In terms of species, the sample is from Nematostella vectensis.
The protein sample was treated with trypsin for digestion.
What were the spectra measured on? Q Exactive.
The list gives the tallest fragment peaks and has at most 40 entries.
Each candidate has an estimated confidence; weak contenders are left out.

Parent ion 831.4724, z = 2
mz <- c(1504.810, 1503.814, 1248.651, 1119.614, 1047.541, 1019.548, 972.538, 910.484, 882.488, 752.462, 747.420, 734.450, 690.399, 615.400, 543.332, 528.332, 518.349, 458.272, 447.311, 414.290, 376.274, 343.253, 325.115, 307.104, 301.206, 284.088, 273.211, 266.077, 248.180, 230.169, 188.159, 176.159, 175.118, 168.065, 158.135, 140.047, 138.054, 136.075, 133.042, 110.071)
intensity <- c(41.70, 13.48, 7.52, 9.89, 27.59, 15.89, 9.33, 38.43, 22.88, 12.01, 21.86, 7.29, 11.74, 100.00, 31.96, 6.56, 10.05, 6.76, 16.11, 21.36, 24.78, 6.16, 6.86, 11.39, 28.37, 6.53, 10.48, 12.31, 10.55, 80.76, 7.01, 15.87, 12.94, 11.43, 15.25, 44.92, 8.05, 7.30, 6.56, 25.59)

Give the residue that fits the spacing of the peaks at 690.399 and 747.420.
The step is 57.021; glycine (G) has residue mass 57.021 and matches it.

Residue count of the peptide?
Residue count: 11.

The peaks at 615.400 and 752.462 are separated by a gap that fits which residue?
With a residue mass of 137.059, histidine (H) matches the gap of 137.062.

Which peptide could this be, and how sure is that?
[TMT6plex]-AIEFGYHPAAK[TMT6plex]
Match confidence: firm

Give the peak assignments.
376.274 is y1, 447.311 is y2, 518.349 is y3, 615.400 is y4, 752.462 is y5, 972.538 is y7, 1119.614 is y8, 1248.651 is y9, 301.206 is b1, 414.290 is b2, 543.332 is b3, 690.399 is b4, 747.420 is b5, 910.484 is b6, 1047.541 is b7, 273.211 is a1, 882.488 is a6, 1019.548 is a7, 110.071 is H immonium, 136.075 is Y immonium, 230.169 is intact tag